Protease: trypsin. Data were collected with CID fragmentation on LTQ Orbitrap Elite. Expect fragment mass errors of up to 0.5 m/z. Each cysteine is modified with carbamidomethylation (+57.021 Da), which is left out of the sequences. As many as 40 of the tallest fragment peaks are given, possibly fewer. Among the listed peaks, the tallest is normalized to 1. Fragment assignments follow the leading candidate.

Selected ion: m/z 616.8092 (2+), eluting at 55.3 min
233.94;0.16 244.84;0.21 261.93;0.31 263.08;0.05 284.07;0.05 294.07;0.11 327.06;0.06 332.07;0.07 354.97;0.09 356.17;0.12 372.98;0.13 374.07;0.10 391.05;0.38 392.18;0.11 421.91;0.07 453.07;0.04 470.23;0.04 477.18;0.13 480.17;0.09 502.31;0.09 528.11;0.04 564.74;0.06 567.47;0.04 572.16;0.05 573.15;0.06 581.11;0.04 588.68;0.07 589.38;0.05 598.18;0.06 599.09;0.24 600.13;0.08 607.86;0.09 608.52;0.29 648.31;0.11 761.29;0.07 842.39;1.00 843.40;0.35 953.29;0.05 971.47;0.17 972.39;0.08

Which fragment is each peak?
{"a2": 233.94, "b2": 261.93, "y2": 294.07, "b3-H2O": 372.98, "b3": 391.05, "b3 iso1": 392.18, "y8-H2O^2+": 477.18, "y4": 480.17, "b5-H2O": 598.18, "b5-NH3": 599.09, "precursor-H2O^2+": 607.86, "precursor-NH3^2+": 608.52, "y7": 842.39, "y7 iso1": 843.40, "y8-H2O": 953.29, "y8": 971.47, "y8 iso1": 972.39}

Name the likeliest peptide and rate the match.
#1 NFEPQHSVFK, probability 99%